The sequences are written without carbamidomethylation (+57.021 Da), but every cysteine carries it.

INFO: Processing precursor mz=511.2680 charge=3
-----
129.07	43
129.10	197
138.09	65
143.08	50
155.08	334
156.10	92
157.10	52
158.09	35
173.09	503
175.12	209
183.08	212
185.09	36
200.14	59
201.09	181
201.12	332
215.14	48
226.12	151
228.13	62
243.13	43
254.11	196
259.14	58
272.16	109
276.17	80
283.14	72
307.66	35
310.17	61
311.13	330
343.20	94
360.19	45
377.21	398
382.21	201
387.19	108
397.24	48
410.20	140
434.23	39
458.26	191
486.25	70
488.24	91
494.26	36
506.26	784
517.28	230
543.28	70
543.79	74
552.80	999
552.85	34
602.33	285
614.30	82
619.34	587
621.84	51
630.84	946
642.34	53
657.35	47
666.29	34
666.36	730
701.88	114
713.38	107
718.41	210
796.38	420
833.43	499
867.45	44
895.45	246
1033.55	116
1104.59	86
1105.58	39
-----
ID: EAAGVAK(+72.02)DVLETTR (toss-up, 40%)
What each peak is:
- internal AG, 129.07
- internal GV-CO, 129.10
- internal AA, 143.08
- internal GV, 157.10
- y1-NH3, 158.09
- a2, 173.09
- y1, 175.12
- b2-H2O, 183.08
- b2, 201.09
- internal LE-CO, 215.14
- internal AGV, 228.13
- internal LE, 243.13
- b3-H2O, 254.11
- y2-NH3, 259.14
- internal AK(+72.02), 272.16
- y2, 276.17
- y5²⁺, 310.17
- b4-H2O, 311.13
- y3-NH3, 360.19
- y3, 377.21
- internal AK(+72.02)D, 387.19
- b5-H2O, 410.20
- internal VAK(+72.02)D, 486.25
- y4-H2O, 488.24
- y4, 506.26
- y8²⁺, 517.28
- y9-H2O²⁺, 543.79
- y9²⁺, 552.80
- y10²⁺, 602.33
- y5, 619.34
- y11-H2O²⁺, 621.84
- y11²⁺, 630.84
- y12-H2O²⁺, 657.35
- y12²⁺, 666.36
- y13²⁺, 701.88
- y6, 718.41
- b8-H2O, 796.38
- y7, 833.43
- b9-H2O, 895.45
- y8, 1033.55
- y9, 1104.59

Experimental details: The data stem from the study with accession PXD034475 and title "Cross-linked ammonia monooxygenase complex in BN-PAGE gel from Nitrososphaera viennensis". The sample material stems from Nitrososphaera viennensis EN76. The study investigates the subunit composition and structure of the archaeal ammonia monooxygenase (AMO) complex. This dataset holds the in-gel DSSO cross-linking of the AMO band cut from a blue-native PAGE gel of Nitrososphaera viennensis membrane extracts, one sample measured with and without FAIMS at several compensation voltages. The sample: strain: EN76; material: membrane protein complex (ammonia monooxygenase band); treatment: DSSO cross-linking; medium: freshwater medium with ammonium chloride and pyruvate, continuous culture; extract: DDM membrane extract, BN-PAGE band 7. For digestion, trypsin was used. The fragmentation method was HCD, and the measurements were made on Q Exactive HF.